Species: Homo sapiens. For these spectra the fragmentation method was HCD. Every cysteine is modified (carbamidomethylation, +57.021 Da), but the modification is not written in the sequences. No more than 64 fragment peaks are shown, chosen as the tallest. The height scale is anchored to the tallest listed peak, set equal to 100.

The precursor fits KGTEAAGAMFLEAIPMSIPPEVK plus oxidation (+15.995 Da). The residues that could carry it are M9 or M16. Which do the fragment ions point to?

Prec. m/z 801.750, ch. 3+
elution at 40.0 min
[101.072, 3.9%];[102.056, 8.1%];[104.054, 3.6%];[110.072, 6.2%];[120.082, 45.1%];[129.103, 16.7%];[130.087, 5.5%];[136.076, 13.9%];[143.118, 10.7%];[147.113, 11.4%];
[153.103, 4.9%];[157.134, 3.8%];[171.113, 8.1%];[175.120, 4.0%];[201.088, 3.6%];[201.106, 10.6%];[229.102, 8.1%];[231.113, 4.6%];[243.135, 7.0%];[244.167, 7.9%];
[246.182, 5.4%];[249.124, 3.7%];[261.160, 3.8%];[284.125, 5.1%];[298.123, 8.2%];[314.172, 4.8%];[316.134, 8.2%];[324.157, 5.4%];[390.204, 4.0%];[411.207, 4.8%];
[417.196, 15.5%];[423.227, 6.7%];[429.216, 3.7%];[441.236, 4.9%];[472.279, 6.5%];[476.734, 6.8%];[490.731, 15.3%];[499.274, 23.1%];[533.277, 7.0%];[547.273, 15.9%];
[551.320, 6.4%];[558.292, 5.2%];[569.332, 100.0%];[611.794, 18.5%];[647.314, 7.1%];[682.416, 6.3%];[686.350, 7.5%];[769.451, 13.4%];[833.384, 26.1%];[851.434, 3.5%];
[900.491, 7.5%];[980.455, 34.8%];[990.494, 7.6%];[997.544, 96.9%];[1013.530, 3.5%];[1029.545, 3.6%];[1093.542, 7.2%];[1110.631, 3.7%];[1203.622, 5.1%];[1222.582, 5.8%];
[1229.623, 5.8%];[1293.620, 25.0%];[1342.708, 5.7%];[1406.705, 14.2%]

The modification sits at M9, so the peptide is KGTEAAGAM[+15.9949]FLEAIPMSIPPEVK. b9 at 833.384, b10 at 980.455 and y9 at 997.544 will fit M9 but will not fit M16.

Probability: 0.99
Explained peaks:
102.056,E immonium
104.054,M immonium
120.082,F immonium
129.103,y1-H2O
130.087,y1-NH3
147.113,y1
201.088,int. EA
201.106,int. PM-CO
229.102,int. PM
243.135,int. LE
246.182,y2
261.160,int. FL
298.123,int. PMS-H2O
314.172,int. LEA
316.134,int. PMS
324.157,int. PPE
390.204,int. FLE
417.196,b9^2
423.227,int. PPEV
429.216,int. IPMS
472.279,y4
490.731,b10^2
499.274,y9^2
547.273,b11^2
551.320,y5-H2O
558.292,b6
569.332,y5
611.794,b12^2
647.314,b13^2
682.416,y6
686.350,b8
769.451,y7
833.384,b9
900.491,y8
980.455,b10
997.544,y9
1029.545,b11-CH4SO
1093.542,b11
1110.631,y10
1222.582,b12
1229.623,b13-CH4SO
1293.620,b13
1342.708,b14-CH4SO
1406.705,b14